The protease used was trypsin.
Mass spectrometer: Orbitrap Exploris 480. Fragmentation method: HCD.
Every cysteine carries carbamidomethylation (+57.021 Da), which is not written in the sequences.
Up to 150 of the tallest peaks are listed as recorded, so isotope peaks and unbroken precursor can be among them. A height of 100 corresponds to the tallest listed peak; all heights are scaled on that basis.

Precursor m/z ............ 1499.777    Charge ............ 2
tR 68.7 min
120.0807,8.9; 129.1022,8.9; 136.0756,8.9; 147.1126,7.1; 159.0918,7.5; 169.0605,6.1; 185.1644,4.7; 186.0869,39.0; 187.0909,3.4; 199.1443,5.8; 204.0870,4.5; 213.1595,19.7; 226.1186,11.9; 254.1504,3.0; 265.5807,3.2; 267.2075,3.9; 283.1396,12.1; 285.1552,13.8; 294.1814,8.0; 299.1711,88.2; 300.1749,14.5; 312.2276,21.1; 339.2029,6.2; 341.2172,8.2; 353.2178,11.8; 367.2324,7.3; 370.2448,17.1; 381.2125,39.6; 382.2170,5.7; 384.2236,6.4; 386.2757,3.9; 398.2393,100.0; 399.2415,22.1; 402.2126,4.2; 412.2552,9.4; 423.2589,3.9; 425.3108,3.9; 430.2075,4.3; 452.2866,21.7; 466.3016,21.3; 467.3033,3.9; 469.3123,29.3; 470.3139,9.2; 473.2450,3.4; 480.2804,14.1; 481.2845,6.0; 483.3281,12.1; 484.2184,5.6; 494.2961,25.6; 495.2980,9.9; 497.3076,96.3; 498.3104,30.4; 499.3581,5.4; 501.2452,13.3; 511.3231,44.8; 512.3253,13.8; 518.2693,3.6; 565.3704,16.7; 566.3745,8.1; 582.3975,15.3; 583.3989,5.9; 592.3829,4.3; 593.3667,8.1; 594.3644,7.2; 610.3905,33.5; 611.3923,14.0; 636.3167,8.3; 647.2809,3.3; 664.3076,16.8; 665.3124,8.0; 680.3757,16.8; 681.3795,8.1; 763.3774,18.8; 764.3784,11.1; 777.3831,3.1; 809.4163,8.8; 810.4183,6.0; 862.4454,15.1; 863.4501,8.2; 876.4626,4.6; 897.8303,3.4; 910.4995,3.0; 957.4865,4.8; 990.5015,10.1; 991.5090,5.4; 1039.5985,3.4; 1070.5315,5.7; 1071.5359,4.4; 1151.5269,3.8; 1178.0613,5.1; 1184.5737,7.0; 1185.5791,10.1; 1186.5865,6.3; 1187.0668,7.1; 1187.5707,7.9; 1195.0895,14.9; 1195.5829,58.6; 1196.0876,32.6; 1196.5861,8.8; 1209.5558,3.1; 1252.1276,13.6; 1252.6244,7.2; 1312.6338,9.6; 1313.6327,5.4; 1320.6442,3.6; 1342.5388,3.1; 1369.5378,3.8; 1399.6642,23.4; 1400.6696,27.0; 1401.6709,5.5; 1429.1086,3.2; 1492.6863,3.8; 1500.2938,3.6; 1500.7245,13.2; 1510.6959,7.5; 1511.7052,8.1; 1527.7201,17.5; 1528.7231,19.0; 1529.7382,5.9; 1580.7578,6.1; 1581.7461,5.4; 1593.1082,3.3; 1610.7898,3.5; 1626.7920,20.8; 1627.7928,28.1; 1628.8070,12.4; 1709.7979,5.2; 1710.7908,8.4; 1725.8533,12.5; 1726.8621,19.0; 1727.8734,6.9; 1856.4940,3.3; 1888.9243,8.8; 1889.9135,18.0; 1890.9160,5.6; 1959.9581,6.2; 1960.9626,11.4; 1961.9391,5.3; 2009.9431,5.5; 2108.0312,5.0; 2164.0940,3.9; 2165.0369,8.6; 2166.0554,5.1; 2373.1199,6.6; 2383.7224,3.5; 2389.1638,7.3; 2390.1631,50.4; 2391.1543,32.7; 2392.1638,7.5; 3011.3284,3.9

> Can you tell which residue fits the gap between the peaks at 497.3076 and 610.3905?
Delta = 113.0829; match: leucine or isoleucine (L/I) (residue mass 113.0841).

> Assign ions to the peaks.
147.1126 [y1+] | 294.1814 [y2+] | 381.2125 [y3+] | 494.2961 [y4+] | 680.3757 [y5+] | 809.4163 [y6+] | 1070.5315 [y8+] | 1184.5737 [y9+] | 1312.6338 [y10+] | 1399.6642 [y11+] | 1527.7201 [y12+] | 1626.7920 [y13+] | 1725.8533 [y14+] | 1888.9243 [y15+] | 1959.9581 [y16+] | 2389.1638 [y20+] | 1195.0895 [y20++] | 186.0869 [b2+] | 299.1711 [b3+] | 398.2393 [b4+] | 497.3076 [b5+] | 610.3905 [b6+] | 1039.5985 [b10+] | 129.1022 [y1-H2O+] | 1510.6959 [y12-NH3+] | 169.0605 [b2-NH3+] | 480.2804 [b5-NH3+] | 592.3829 [b6-H2O+] | 593.3667 [b6-NH3+] | 370.2448 [a4+] | 469.3123 [a5+] | 582.3975 [a6+] | 185.1644 [internal LV-CO] | 199.1443 [internal VV] | 213.1595 [internal LV] | 226.1186 [internal PQ] | 283.1396 [internal PQG] | 312.2276 [internal LVV] | 339.2029 [internal IPQ] | 341.2172 [internal QLV] | 425.3108 [internal LVVI] | 430.2075 [internal PQGF] | 501.2452 [internal PQGFA] | 664.3076 [internal PQGFAY] | 120.0807 [F immonium] | 136.0756 [Y immonium] | 159.0918 [W immonium] | 187.0909 [b2+ iso1] | 300.1749 [b3+ iso1] | 382.2170 [y3+ iso1] | 399.2415 [b4+ iso1] | 470.3139 [a5+ iso1] | 481.2845 [b5-NH3+ iso1] | 495.2980 [y4+ iso1] | 498.3104 [b5+ iso1] | 583.3989 [a6+ iso1] | 611.3923 [b6+ iso1] | 665.3124 [internal PQGFAY iso1] | 681.3795 [y5+ iso1] | 810.4183 [y6+ iso1] | 1071.5359 [y8+ iso1] | 1185.5791 [y9+ iso1] | 1186.5865 [y9+ iso2] | 1313.6327 [y10+ iso1] | 1400.6696 [y11+ iso1] | 1401.6709 [y11+ iso2] | 1511.7052 [y12-NH3+ iso1] | 1528.7231 [y12+ iso1] | 1529.7382 [y12+ iso2] | 1627.7928 [y13+ iso1] | 1628.8070 [y13+ iso2] | 1726.8621 [y14+ iso1] | 1727.8734 [y14+ iso2] | 1889.9135 [y15+ iso1] | 1890.9160 [y15+ iso2] | 1960.9626 [y16+ iso1]

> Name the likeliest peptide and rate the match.
GQLVVIPQGFAYVVQSQNNFEWISFK
Conf.: secure, 99%
Other possibilities: n/a

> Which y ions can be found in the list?
y1, y2, y3, y4, y5, y6, y8, y9, y10, y11, y12, y13, y14, y15, y16 and y20.